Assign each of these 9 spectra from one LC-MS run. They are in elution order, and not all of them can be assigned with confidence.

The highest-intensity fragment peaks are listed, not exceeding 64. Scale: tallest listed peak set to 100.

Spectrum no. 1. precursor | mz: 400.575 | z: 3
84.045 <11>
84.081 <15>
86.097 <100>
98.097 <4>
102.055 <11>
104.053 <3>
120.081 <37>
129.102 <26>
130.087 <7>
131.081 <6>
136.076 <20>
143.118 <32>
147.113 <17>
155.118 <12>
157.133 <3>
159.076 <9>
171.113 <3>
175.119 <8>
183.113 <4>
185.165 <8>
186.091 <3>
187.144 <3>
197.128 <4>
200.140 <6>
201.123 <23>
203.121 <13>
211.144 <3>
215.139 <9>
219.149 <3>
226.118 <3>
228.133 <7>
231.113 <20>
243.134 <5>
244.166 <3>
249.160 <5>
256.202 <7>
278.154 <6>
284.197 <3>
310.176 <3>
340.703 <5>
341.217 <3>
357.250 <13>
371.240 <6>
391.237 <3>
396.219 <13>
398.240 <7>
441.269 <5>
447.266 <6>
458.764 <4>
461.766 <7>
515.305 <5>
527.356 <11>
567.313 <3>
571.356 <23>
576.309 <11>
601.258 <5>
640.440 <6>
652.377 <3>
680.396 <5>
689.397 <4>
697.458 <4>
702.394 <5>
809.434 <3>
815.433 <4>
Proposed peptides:
1. (cam)-ILNLIESGRK	0.75
Matched peaks: 86.097 immonium L/I, 143.118 a1, 129.102 y1-H2O, 147.113 y1, 84.081 immonium K-NH3, 576.309 y5, 102.055 immonium E, 84.045 immonium E-H2O, 130.087 y1-NH3, 256.202 a2, 398.240 b3, 447.266 y4, 515.305 y9^2, 689.397 y6, 458.764 y8^2, 171.113 b1, 341.217 internal LNL, 284.197 b2

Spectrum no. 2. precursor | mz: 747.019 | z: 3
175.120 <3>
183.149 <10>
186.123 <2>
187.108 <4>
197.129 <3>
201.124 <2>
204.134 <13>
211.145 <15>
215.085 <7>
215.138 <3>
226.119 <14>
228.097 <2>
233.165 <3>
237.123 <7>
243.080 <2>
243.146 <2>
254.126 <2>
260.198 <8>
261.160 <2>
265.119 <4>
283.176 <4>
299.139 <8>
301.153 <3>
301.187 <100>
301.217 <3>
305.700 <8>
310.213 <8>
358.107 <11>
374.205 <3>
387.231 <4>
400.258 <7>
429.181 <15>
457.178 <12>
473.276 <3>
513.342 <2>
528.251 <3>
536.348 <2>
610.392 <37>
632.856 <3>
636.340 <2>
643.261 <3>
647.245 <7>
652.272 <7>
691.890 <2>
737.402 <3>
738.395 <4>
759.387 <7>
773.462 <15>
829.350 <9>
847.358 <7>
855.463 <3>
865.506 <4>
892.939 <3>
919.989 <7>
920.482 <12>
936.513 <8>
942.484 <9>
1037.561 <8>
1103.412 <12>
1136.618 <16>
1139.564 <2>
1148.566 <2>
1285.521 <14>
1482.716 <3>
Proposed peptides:
1. C(pyrocam)VDVGDGKC(cam)EVTYYPLVPGK	0.75
Matched peaks: 301.187 y3, 610.392 y6, 1136.618 y10, 429.181 a4, 211.145 internal PL, 773.462 y7, 1285.521 b12-H2O, 204.134 y2, 457.178 b4, 1103.412 b10, 358.107 b3, 183.149 internal PL-CO, 305.700 y6^2, 936.513 y8, 1037.561 y9, 310.213 internal PLV, 237.123 internal TY-CO, 215.085 a2, 652.272 b12^2, 400.258 y4, 283.176 y3-H2O, 387.231 y7^2, 187.108 y2-NH3, 265.119 internal TY, 374.205 internal YPL, 643.261 b12-H2O^2, 197.129 internal VP, 473.276 internal YPLV, 301.153 internal DGK, 243.080 b2, 186.123 y2-H2O, 201.124 internal VT, 513.342 y5

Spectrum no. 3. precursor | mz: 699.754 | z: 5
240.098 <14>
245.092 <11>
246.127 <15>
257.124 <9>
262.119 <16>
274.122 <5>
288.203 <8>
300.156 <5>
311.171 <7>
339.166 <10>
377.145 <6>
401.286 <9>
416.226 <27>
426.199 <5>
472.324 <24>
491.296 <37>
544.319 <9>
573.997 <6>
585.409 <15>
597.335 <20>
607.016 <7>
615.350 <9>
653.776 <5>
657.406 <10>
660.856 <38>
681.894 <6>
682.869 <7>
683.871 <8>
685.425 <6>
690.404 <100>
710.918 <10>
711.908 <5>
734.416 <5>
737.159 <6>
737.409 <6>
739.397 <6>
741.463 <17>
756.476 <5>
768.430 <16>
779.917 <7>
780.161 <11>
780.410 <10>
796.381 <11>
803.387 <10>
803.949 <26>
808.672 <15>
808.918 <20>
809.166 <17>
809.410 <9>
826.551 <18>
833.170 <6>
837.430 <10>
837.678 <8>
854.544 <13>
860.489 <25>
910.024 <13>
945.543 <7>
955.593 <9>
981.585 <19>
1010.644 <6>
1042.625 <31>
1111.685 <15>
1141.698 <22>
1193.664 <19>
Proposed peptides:
1. FNDGDTISHDIADTTAVLADVKPDPQVLKPGSR selected as M+2	0.85
Theoretical neutral mass: 3491.7532 Da; Taxon: Nematostella vectensis
Matched peaks: 491.296 y9^2, 416.226 y4, 803.949 y15^2, 860.489 y16^2, 597.335 y11^2, 1193.664 y11, 981.585 y9, 262.119 b2, 768.430 y14^2, 910.024 y17^2, 245.092 b2-NH3, 710.918 y13^2, 657.406 y6, 544.319 y5, 945.543 y18^2, 607.016 y17^3, 573.997 y16^3, 377.145 b3, 756.476 y7, 300.156 internal DIA

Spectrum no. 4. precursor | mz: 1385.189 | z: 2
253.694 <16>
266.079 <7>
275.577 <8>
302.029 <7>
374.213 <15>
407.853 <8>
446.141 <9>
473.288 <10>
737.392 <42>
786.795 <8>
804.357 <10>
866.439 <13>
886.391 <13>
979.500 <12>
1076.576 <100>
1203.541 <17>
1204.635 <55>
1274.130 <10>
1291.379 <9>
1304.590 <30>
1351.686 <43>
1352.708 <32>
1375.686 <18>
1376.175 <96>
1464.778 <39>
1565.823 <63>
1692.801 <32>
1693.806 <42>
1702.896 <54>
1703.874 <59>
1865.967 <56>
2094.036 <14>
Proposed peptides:
1. FGQENVEVYHTLFQPLEYTVAQR selected as M+1	0.99
Theoretical neutral mass: 2767.3606 Da; Taxon: Nematostella vectensis
Matched peaks: 1076.576 y9, 1376.175 prec-NH3^2, 1565.823 y13, 1865.967 y15, 1204.635 y10, 1702.896 y14, 1351.686 y11, 1693.806 b14 13C, 737.392 y6, 1464.778 y12, 1692.801 b14, 1304.590 b11, 1375.686 prec-H2O^2, 1203.541 b10, 374.213 y3, 2094.036 y17, 866.439 y7, 886.391 b8-NH3, 804.357 b7, 1274.130 y21-NH3^2, 473.288 y4

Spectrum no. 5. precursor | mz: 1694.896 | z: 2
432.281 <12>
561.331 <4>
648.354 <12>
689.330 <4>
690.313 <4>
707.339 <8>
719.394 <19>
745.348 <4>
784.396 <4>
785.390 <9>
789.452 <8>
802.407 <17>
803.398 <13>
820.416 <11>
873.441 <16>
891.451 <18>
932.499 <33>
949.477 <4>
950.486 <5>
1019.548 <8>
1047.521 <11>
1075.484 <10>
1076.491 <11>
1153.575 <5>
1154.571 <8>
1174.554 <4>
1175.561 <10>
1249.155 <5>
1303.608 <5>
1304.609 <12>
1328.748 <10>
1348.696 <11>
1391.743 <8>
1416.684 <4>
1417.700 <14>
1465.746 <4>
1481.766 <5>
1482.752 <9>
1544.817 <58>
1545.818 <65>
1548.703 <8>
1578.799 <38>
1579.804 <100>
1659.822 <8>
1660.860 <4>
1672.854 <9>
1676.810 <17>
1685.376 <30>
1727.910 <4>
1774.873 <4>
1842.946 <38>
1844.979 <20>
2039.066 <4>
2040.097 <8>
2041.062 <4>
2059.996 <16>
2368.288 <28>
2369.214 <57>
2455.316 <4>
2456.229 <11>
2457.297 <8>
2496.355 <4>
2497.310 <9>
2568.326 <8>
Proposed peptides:
1. ATNTAFTLAKPVIGEVN(deam)DPVSTIDNVASETLAK selected as M+1	0.90
Theoretical neutral mass: 3386.7457 Da; Taxon: Nematostella vectensis
Matched peaks: 1545.818 y15 13C, 1544.817 y15, 2369.214 y23, 932.499 y9, 1685.376 prec-H2O^2, 719.394 y7, 891.451 b9, 802.407 b8-H2O, 2059.996 y20, 873.441 b9-H2O, 803.398 b8-NH3, 648.354 y6, 432.281 y4, 2456.229 b24, 820.416 b8, 1047.521 y10, 1348.696 y13, 1328.748 b13, 2497.310 y24, 1391.743 y27^2, 2568.326 y25, 1019.548 b10, 2040.097 b20, 1659.822 y16, 707.339 b7, 1249.155 y24^2, 1774.873 y17, 689.330 b7-H2O, 561.331 y5, 690.313 b7-NH3

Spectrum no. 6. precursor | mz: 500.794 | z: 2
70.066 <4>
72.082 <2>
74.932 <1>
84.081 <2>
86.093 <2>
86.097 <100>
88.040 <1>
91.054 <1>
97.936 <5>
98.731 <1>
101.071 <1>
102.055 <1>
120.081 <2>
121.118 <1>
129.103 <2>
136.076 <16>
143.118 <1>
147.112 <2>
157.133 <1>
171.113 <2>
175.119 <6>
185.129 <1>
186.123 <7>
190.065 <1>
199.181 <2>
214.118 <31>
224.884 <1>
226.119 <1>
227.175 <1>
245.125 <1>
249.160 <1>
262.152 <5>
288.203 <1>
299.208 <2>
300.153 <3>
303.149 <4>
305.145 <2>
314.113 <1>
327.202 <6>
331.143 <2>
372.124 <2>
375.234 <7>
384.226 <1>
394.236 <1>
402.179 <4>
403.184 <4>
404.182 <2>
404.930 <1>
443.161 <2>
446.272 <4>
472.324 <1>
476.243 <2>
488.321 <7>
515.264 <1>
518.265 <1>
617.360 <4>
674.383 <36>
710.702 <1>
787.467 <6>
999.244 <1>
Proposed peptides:
1. (carb)-GLIGEIISR	0.85
Theoretical neutral mass: 999.5713 Da; Taxon: Nematostella vectensis
Matched peaks: 86.097 immonium L/I, 674.383 y6, 214.118 b2, 488.321 y4, 375.234 y3, 186.123 a2, 787.467 y7, 175.119 y1, 327.202 b3, 262.152 y2, 617.360 y5, 300.153 internal IGE, 299.208 a3, 199.181 internal LI-CO, 171.113 internal IG, 143.118 internal IG-CO, 384.226 b4, 102.055 immonium E, 245.125 y2-NH3, 227.175 internal LI, 394.236 y7^2

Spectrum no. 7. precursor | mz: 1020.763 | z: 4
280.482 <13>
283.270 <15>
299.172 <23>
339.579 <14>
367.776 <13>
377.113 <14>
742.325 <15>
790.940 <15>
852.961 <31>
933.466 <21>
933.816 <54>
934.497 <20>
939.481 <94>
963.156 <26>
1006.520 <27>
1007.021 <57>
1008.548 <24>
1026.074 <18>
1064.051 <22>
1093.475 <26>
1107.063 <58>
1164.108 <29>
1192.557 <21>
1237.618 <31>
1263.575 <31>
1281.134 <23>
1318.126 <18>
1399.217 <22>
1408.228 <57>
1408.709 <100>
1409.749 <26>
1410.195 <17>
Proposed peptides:
1. AINPEC(cam)GFFGVAPGTSFLSNPIAMSTFQKDTIFTNVAK selected as M+2	0.35
2. AINPEC(cam)GFFGVAPGTSFLSNPIAMSTFQ(deam)KDTIFTNVAK selected as M+1	0.10
3. AINPEC(cam)GFFGVAPGTSFLSNPIAMSTFQKDTIFTN(deam)VAK selected as M+1	0.10
The 1 Da shift has two readings: isotope or deamidation.
Matched peaks for the first candidate: 1107.063 y20^2, 1408.228 y26^2, 1007.021 y18^2 13C, 1263.575 b12, 1006.520 y18^2, 1093.475 b10, 1008.548 y9, 299.172 b3, 1399.217 y26-H2O^2, 1192.557 b11, 742.325 b7

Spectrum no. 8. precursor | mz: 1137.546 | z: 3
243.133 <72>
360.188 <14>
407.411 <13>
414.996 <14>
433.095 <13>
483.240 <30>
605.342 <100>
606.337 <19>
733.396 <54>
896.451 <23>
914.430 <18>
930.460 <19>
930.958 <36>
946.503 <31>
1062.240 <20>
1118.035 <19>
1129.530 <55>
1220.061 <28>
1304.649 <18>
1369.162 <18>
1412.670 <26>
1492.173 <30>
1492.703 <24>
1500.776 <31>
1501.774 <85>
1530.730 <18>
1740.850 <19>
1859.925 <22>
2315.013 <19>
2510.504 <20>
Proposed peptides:
1. NDYSFWLSTPEPIPMMPVQETNVQPYIGR selected as M+1	0.60
Matched peaks: 605.342 y5, 1501.774 y13 13C, 733.396 y6, 930.958 y16^2 13C, 1500.776 y13, 946.503 y8, 1859.925 y16, 930.460 y16^2, 1304.649 y11

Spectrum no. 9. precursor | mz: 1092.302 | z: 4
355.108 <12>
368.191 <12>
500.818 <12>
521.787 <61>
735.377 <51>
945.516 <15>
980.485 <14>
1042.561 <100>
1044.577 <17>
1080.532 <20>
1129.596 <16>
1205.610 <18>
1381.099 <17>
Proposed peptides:
1. NELTFYAQLVETGPQLEQLMTDLNTELGSSPPLPGSFTAR selected as M+1	0.50
2. NELTFYAQLVETGPQLEQLMTDLN(deam)TELGSSPPLPGSFTAR	0.05
The 1 Da shift has two readings: isotope or deamidation.
Matched peaks for the first candidate: 1042.561 y10, 521.787 y10^2, 735.377 y7, 1080.532 b9, 1129.596 y11, 945.516 y9, 368.191 y7^2

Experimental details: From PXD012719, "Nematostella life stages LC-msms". Biological source: Nematostella vectensis. Cleaved with trypsin. For these measurements the instrument was Q Exactive and fragmentation was done by HCD.